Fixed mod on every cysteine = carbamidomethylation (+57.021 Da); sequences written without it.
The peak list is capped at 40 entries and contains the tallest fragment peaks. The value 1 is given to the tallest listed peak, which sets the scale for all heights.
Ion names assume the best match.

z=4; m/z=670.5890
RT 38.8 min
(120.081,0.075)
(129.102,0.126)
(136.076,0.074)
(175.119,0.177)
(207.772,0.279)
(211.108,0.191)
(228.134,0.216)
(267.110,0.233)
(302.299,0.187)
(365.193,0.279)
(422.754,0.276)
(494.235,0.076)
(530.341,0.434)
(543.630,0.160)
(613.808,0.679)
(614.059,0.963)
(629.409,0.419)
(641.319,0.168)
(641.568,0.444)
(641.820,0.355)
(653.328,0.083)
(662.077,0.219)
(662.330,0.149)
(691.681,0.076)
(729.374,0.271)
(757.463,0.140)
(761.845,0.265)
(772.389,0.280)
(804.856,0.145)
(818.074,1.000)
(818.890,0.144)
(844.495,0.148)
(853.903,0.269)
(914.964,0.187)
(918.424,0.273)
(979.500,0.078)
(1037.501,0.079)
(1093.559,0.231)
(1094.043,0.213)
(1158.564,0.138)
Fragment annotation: 818.074 (y21+++) | 614.059 (y21++++ iso1) | 613.808 (y21++++) | 530.341 (y4) | 629.409 (y5) | 772.389 (y20+++) | 365.193 (b3) | 422.754 (y7++) | 918.424 (b16++) | 729.374 (y19+++) | 853.903 (b15++) | 761.845 (b13++) | 267.110 (int(HE)) | 1093.559 (y19++) | 228.134 (b2) | 211.108 (b2-NH3) | 175.119 (y1) | 543.630 (y14+++) | 844.495 (y7) | 757.463 (y6) | 979.500 (y17++) | 691.681 (y18+++) | 494.235 (b4)
Proposed peptide: VQHELDEAEERADIAESQVNKLR - 0.99
Mods: none; Molecular formula: C111H183N35O42; Theoretical neutral mass: 2678.3260 Da; Error: +0.3 ppm; Matched intensity: 70%; Bonds covered: 13 of 22; Residues whose order the peaks leave open: V1-Q2, E7-E9, E10-D13, I14-A15, N20-L22

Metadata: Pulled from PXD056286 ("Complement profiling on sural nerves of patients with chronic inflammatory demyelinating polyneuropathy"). Sample: Homo sapiens. The sample was digested using trypsin. Mass spectrometer: Q Exactive HF. Fragmentation method: HCD.